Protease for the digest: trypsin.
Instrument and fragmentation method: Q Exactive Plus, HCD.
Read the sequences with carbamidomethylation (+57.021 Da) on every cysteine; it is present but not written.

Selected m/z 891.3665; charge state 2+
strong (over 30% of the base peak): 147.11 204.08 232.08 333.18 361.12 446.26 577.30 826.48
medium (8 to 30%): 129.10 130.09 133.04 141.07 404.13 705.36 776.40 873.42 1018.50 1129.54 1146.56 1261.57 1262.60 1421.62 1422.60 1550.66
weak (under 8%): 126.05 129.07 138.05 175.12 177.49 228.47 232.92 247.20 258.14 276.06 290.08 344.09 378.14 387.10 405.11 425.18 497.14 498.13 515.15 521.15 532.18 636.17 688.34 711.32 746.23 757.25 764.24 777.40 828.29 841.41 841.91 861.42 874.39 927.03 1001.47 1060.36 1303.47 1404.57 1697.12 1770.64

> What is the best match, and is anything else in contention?
CAECDQQNAQMIGEK - confident, 99%

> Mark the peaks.
129.10 y1-H2O | 130.09 y1-NH3 | 133.04 a1 | 147.11 y1 | 204.08 a2 | 232.08 b2 | 258.14 y2-H2O | 276.06 internal CD | 290.08 internal EC | 333.18 y3 | 361.12 b3 | 404.13 internal CDQ | 446.26 y4 | 521.15 b4 | 577.30 y5 | 636.17 b5 | 688.34 y6-NH3 | 705.36 y6 | 711.32 y12²⁺ | 746.23 b6-H2O | 764.24 b6 | 776.40 y7 | 873.42 y8-NH3 | 1001.47 y9-NH3 | 1018.50 y9 | 1060.36 b9-NH3 | 1129.54 y10-NH3 | 1146.56 y10 | 1261.57 y11 | 1404.57 y12-NH3 | 1421.62 y12 | 1550.66 y13